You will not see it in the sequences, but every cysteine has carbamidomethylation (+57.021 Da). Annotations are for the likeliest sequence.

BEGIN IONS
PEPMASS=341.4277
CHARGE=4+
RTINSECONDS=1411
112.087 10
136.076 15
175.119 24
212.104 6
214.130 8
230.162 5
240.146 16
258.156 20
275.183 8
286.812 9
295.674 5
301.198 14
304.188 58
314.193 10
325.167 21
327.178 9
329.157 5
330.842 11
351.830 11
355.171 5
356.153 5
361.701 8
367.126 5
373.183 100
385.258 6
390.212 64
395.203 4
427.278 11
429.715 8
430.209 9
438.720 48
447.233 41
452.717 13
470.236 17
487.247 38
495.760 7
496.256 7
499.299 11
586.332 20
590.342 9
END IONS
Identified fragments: y1 +R = 175.12; y4++ +YIR = 304.19; y5++ +D = 361.70; y6++ +G = 390.21; y7++ +N = 447.23; y8++ +P = 495.76; y8+++ = 330.84; b2 +RT = 258.16; b3 +D = 373.18; b4 +P = 470.24; y2-NH3 = 314.19; y3-NH3 = 427.28; y4-NH3 = 590.34; y4-NH3++ = 295.67; y7-NH3++ = 438.72; y8-NH3++ = 487.25; b2-H2O = 240.15; b3-H2O = 355.17; b3-NH3 = 356.15; a2 = 230.16; internal-PN = 212.10; imm R-NH3 = 112.09; imm Y = 136.08
Ranked matches:
1) RTDPNGDYIRR (0.99)
Mods: none; Calculated monoisotopic mass: 1361.6800 Da; Error: +1.2 ppm; Matched intensity: 76%; Backbone bonds with an ion: 7 of 10; From protein: Cryptochrome-1 (CRY1, Q16526); Location: 421-431; Protein's organism: Homo sapiens; Precursor neutral mass: 1361.682 Da

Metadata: Sample organism: Homo sapiens. Protease for the digest: trypsin. Ion dissociation was performed by HCD.